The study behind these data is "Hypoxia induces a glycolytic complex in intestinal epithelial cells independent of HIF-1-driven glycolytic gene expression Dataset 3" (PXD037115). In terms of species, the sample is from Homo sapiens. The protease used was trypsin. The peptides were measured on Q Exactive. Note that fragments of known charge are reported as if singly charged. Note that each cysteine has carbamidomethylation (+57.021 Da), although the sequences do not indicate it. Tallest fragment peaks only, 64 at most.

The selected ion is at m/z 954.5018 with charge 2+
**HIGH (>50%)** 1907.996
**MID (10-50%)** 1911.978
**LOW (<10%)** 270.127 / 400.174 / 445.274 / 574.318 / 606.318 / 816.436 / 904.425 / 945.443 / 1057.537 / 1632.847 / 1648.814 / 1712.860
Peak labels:
y4: 445.274
y5: 574.318
y7: 816.436
b5: 606.318
b14: 1648.814
p: 1907.996
Peptide matches:
* YLSLEQKTEELEGQIK (confidence 90%)
PTMs: none
Formula: C84H138N20O30
Precursor error: +0.1 ppm
Matched intensity: 73%
Cleavages seen: 5 of 15
Protein: Early endosome antigen 1 (EEA1, Q15075)
Organism: Homo sapiens
Observed mass: 1906.989 Da
Stretches of unproven order: Y1-E5, Q6-E9, E10-L11, G13-Q14, I15-K16